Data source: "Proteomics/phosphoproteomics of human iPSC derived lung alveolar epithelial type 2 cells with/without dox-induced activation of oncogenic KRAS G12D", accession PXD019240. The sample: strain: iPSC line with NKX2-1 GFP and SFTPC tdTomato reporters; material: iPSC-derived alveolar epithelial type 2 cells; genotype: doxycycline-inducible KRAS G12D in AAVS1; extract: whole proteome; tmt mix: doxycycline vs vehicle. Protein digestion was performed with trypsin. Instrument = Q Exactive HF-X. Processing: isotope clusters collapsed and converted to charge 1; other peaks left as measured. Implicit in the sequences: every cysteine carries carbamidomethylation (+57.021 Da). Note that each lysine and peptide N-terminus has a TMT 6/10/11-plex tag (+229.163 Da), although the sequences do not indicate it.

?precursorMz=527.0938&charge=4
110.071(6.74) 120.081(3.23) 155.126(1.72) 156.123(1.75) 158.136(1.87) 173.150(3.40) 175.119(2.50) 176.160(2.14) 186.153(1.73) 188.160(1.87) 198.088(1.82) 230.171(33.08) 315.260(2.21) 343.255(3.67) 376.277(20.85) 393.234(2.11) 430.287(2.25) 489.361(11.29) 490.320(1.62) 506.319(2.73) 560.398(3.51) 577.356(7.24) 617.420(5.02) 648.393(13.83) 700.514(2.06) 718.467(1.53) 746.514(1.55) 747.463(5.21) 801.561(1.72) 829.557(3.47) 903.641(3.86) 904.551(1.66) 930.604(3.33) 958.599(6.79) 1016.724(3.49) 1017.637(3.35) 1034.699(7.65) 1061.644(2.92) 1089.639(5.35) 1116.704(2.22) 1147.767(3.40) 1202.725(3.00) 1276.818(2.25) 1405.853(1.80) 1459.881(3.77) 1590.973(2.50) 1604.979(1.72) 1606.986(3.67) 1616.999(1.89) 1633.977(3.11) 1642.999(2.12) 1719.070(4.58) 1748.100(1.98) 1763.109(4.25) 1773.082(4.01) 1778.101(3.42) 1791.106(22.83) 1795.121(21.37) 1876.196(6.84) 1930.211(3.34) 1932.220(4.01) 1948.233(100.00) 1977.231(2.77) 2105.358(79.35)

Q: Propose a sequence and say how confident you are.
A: LKEEMLGKLK (0.99)

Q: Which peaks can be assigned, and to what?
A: intact tag at 230.171, a1 at 315.260, b1 at 343.255, y1 at 376.277, y2 at 489.361, b2 at 700.514, a3 at 801.561, b3 at 829.557, y4 at 903.641, a4 at 930.604, b4 at 958.599, y5 at 1016.724, a5 at 1061.644, b5 at 1089.639, y6 at 1147.767, b6 at 1202.725, y7 at 1276.818, y8 at 1405.853, b8 at 1616.999, y9 at 1763.109, p at 2105.358

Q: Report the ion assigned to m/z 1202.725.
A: Ion: b6. m/z: 1202.725. Corresponds to the first 6 residues (LKEEML), charge 1+.

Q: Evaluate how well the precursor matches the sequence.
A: The error is -0.2 ppm, given a calculated m/z of 527.0939.

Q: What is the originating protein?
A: Tetratricopeptide repeat protein 1 (TTC1, Q99614), residues 243 to 252.